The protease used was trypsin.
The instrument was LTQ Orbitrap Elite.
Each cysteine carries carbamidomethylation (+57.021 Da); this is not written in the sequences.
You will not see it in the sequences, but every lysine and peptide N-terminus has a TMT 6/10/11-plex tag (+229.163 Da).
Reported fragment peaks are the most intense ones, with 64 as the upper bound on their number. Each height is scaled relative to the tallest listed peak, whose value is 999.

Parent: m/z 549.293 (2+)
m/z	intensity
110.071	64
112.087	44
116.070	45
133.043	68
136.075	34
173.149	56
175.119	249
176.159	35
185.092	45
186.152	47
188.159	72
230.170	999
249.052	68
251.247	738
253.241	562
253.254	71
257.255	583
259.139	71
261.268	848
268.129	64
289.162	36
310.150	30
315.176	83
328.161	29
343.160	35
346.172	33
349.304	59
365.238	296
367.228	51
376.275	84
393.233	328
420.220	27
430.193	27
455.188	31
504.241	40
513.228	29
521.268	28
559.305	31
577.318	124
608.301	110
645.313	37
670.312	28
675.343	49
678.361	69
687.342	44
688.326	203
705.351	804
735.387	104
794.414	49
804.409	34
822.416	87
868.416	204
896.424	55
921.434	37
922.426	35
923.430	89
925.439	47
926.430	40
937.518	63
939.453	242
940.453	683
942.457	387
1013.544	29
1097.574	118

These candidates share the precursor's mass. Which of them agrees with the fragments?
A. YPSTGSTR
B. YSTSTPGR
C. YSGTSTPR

YPSTGSTR, listed as A. b and y ion matches: 10 for A, 4 for B and 3 for C.

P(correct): 99%
Ion assignments:
  112.087 imm(R-NH3)
  136.075 imm(Y)
  175.119 y1
  230.170 intact tag
  259.139 y2-NH3
  343.160 int PSTG
  346.172 y3-NH3
  365.238 a1
  393.233 b1
  420.220 y4
  430.193 int PSTGS
  504.241 y5-NH3
  521.268 y5
  559.305 b3-H2O
  577.318 b3
  608.301 y6
  678.361 b4
  687.342 y7-H2O
  688.326 y7-NH3
  705.351 y7
  735.387 b5
  804.409 b6-H2O
  822.416 b6
  1097.574 precursor